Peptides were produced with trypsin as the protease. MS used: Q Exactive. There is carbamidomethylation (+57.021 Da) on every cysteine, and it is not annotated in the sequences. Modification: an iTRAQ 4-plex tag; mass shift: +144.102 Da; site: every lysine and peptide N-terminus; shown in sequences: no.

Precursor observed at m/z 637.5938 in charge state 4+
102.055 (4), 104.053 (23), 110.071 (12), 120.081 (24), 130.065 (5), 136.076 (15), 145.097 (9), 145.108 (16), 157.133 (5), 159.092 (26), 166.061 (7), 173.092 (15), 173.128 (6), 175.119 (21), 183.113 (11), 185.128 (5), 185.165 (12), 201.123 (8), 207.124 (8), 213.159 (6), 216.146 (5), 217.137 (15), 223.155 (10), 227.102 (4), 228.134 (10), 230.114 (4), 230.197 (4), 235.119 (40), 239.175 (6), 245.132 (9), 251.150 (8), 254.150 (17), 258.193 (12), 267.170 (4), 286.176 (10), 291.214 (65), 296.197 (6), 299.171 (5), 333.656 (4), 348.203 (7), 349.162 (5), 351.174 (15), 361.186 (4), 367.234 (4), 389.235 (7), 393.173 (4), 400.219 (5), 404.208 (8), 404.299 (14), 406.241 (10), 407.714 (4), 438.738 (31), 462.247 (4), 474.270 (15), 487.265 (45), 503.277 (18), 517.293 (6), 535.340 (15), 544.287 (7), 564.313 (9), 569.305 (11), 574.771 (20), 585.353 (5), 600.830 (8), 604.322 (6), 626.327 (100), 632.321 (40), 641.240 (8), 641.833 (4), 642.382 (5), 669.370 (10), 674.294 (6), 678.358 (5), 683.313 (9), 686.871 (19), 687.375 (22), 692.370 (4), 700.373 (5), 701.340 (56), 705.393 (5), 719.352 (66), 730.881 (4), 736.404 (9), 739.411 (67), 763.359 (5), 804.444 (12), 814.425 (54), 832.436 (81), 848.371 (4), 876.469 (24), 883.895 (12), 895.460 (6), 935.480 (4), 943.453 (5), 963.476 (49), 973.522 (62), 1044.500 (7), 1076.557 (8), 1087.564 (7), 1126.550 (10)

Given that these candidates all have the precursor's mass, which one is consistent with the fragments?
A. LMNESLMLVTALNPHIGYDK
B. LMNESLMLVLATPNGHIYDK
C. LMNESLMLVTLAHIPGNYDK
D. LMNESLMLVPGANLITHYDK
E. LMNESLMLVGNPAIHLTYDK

LMNESLMLVTALNPHIGYDK, labeled A. b and y ions that find a matching peak: 22 for A, 17 for B, 15 for C, 15 for D and 14 for E.

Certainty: high
Annotated peaks:
- Imm-E, 102.055
- Imm-M, 104.053
- Imm-H, 110.071
- Imm-Y, 136.076
- int(TA-CO), 145.097
- tag ion, 145.108
- int(AL-CO), 157.133
- int(TA), 173.092
- int(SL-CO), 173.128
- int(SL-H2O), 183.113
- int(AL), 185.128
- int(LV-CO), 185.165
- int(SL), 201.123
- int(PH-CO), 207.124
- int(LV), 213.159
- int(LM-CO), 217.137
- int(HI-CO), 223.155
- int(LN), 228.134
- a1, 230.197
- int(PH), 235.119
- int(LM), 245.132
- int(HI), 251.150
- b1, 258.193
- int(TAL), 286.176
- y1, 291.214
- int(ALN), 299.171
- int(PHI), 348.203
- int(NPH), 349.162
- b2, 389.235
- int(TALN), 400.219
- y2, 406.241
- y6²⁺, 438.738
- int(LNPH), 462.247
- y7²⁺, 487.265
- b3, 503.277
- y8²⁺, 544.287
- y3, 569.305
- y9²⁺, 600.830
- a4, 604.322
- y4, 626.327
- b4, 632.321
- y11-NH3²⁺, 678.358
- int(PHIGYD), 683.313
- y11²⁺, 686.871
- y11²⁺+i, 687.375
- b5-H2O, 701.340
- b5, 719.352
- y12²⁺, 736.404
- y5, 739.411
- a6, 804.444
- b6-H2O, 814.425
- b6, 832.436
- y6, 876.469
- a7, 935.480
- b7, 963.476
- y7, 973.522
- b8, 1076.557
- y8, 1087.564